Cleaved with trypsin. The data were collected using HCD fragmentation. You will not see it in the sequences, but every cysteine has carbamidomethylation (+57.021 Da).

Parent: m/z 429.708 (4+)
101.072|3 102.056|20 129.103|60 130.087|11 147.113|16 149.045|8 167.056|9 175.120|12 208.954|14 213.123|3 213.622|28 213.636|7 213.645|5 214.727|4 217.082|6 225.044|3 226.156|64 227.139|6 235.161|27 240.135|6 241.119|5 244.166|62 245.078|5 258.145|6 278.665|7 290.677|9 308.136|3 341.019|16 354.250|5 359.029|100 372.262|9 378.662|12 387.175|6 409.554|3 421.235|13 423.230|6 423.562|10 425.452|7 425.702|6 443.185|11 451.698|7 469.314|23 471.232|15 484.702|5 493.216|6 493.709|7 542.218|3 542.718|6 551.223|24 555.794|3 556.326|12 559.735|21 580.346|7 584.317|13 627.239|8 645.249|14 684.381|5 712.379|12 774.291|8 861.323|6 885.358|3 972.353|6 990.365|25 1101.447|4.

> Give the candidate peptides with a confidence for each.
KEERDDETDEPKPK
Match confidence: 0.99
Other contenders: none

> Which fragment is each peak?
- 147.113: y1
- 244.166: y2
- 372.262: y3
- 469.314: y4
- 235.161: y4^2
- 258.145: b2
- 387.175: b6^2
- 451.698: b7^2
- 559.735: b9^2
- 129.103: y1-H2O
- 130.087: y1-NH3
- 226.156: y2-H2O
- 227.139: y2-NH3
- 354.250: y3-H2O
- 580.346: y5-H2O
- 290.677: y5-H2O^2
- 240.135: b2-H2O
- 241.119: b2-NH3
- 378.662: b6-NH3^2
- 885.358: b7-NH3
- 443.185: b7-NH3^2
- 493.216: b8-H2O^2
- 493.709: b8-NH3^2
- 551.223: b9-NH3^2
- 425.452: prec-NH3^4
- 102.056: immonium E
- 425.702: prec-NH3^4 M+1

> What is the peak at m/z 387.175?
The peak at m/z 387.175 belongs to b6^2, i.e. the first 6 residues (KEERDD), charge 2+.

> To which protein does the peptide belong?
Cell division cycle and apoptosis regulator protein 1 (CCAR1, Q8IX12, Homo sapiens), residues 815 to 828.

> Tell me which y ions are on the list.
y1, y2, y3 and y4.

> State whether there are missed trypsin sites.
Missed cleavage count: 2; located after K1 and R4.